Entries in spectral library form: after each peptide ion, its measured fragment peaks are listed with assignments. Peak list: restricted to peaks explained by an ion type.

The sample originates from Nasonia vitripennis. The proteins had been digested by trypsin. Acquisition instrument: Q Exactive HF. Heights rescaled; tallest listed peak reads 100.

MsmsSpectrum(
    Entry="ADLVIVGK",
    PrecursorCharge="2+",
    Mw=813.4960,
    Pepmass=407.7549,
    msms=[(72.081, 10, "imm(V)"), (84.081, 10, "imm(K-NH3)"), (86.097, 100, "imm(L/I)"), (88.039, 4, "imm(D)"), (129.102, 25, "y(1)-H2O"), (130.086, 5, "y(1)-NH3"), (147.112, 17, "y(1)"), (159.076, 14, "a(2)"), (185.164, 15, "int. LV-CO"), (186.123, 4, "y(2)-H2O"), (187.071, 17, "b(2)"), (201.122, 4, "int. DL-CO"), (204.134, 24, "y(2)"), (213.159, 13, "int. LV"), (229.117, 2, "int. DL"), (300.154, 11, "b(3)"), (303.202, 19, "y(3)"), (326.243, 4, "int. LVI"), (328.184, 4, "int. DLV"), (399.222, 3, "b(4)"), (416.286, 26, "y(4)"), (515.354, 14, "y(5)"), (628.442, 5, "y(6)")]
)
Match confidence: near certain, 99%

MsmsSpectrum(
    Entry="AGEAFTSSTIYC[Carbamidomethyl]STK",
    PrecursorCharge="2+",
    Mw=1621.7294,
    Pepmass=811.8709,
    msms=[(120.081, 14, "imm(F)"), (129.065, 28, "b(2)"), (129.102, 8, "y(1)-H2O"), (130.086, 3, "y(1)-NH3"), (147.112, 4, "y(1)"), (187.071, 11, "int. GE"), (191.118, 7, "int. AF-CO"), (201.086, 26, "int. EA"), (219.111, 10, "int. AF"), (221.128, 4, "int. FT-CO"), (230.112, 5, "a(3)"), (231.112, 5, "int. FT-H2O"), (248.161, 5, "y(2)"), (249.122, 6, "int. FT"), (258.108, 73, "b(3)"), (301.150, 6, "a(4)"), (302.149, 5, "int. AFT-H2O"), (311.133, 5, "b(4)-H2O"), (320.157, 2, "int. AFT"), (329.144, 37, "b(4)"), (335.191, 14, "y(3)"), (348.155, 2, "int. EAF"), (405.175, 6, "int. GEAF"), (448.219, 11, "a(5)"), (458.204, 5, "b(5)-H2O"), (476.213, 9, "b(5)"), (495.222, 33, "y(4)"), (559.249, 9, "b(6)-H2O"), (577.258, 5, "b(6)"), (638.791, 2, "y(11)-H2O^2"), (646.282, 2, "b(7)-H2O"), (658.285, 46, "y(5)"), (771.367, 17, "y(6)"), (872.415, 19, "y(7)"), (959.447, 38, "y(8)"), (1028.471, 4, "y(9)-H2O"), (1046.477, 69, "y(9)"), (1129.511, 8, "y(10)-H2O"), (1147.526, 100, "y(10)"), (1294.594, 49, "y(11)"), (1365.636, 14, "y(12)")]
)
Match confidence: near certain, 99%

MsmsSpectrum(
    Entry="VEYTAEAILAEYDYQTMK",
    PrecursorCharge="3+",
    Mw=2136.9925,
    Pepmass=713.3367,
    msms=[(147.112, 70, "y(1)"), (201.122, 71, "a(2)"), (229.117, 68, "b(2)"), (507.253, 34, "y(4)"), (670.320, 78, "y(5)"), (746.330, 37, "b(7)-H2O"), (764.345, 66, "b(7)"), (785.348, 75, "y(6)"), (948.412, 94, "y(7)"), (1077.448, 68, "y(8)"), (1148.489, 100, "y(9)"), (1261.570, 33, "y(10)")]
)
Match confidence: near certain, 99%

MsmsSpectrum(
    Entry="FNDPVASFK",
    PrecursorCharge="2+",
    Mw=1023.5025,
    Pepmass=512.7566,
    msms=[(72.081, 7, "imm(V)"), (84.081, 4, "imm(K-NH3)"), (87.056, 1, "imm(N)"), (120.081, 100, "imm(F)"), (129.102, 8, "y(1)-H2O"), (130.086, 3, "y(1)-NH3"), (147.112, 7, "y(1)"), (169.133, 4, "int. PV-CO"), (197.127, 3, "int. PV"), (213.086, 1, "int. DP"), (230.077, 3, "int. ND"), (234.122, 5, "a(2)"), (245.091, 10, "b(2)-NH3"), (262.118, 15, "b(2)"), (268.165, 3, "int. PVA"), (294.180, 6, "y(2)"), (312.155, 1, "int. DPV"), (324.688, 2, "y(6)^2"), (355.195, 3, "int. PVAS"), (360.117, 5, "b(3)-NH3"), (377.144, 8, "b(3)"), (381.212, 9, "y(3)"), (452.250, 13, "y(4)"), (457.170, 2, "b(4)-NH3"), (551.318, 6, "y(5)"), (630.357, 13, "y(6)-H2O"), (648.370, 40, "y(6)"), (763.397, 16, "y(7)"), (877.438, 9, "y(8)")]
)
Match confidence: near certain, 99%